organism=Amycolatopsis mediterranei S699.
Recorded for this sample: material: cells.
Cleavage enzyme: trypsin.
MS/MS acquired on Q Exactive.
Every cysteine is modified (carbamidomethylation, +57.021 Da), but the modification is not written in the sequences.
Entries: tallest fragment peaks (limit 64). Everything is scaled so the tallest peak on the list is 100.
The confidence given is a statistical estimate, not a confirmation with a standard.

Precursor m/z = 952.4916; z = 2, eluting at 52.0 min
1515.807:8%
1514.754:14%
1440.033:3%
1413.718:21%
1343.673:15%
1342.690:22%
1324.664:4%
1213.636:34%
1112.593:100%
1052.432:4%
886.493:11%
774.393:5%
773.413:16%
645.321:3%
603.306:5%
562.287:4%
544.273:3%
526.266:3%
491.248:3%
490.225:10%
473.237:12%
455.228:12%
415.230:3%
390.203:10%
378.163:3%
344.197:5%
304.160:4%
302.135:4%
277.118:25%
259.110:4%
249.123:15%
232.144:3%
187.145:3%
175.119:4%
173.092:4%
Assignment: EFLTAETPEIGILGEER
Certainty: 0.90
Modified residues: none; Calculated mass: 1902.9575 Da; Precursor error: +5.9 ppm; Share of listed intensity explained: 82%; Bonds covered: 12 of 16; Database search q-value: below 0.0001; Precursor neutral mass: 1902.969 Da; Stretches of unproven order: E1-F2, P8-E9, G11-I12, G14-E15
Marked peaks: 173.092 internal TA, 175.119 y1+, 249.123 a2+, 259.110 b2-H2O+, 277.118 b2+, 302.135 internal TAE, 304.160 y2+, 390.203 b3+, 473.237 b4-H2O+, 490.225 y4+, 491.248 b4+, 544.273 b5-H2O+, 562.287 b5+, 603.306 y5+, 773.413 y7+, 886.493 y8+, 1112.593 y10+, 1213.636 y11+, 1324.664 y12-H2O+, 1342.690 y12+, 1413.718 y13+, 1514.754 y14+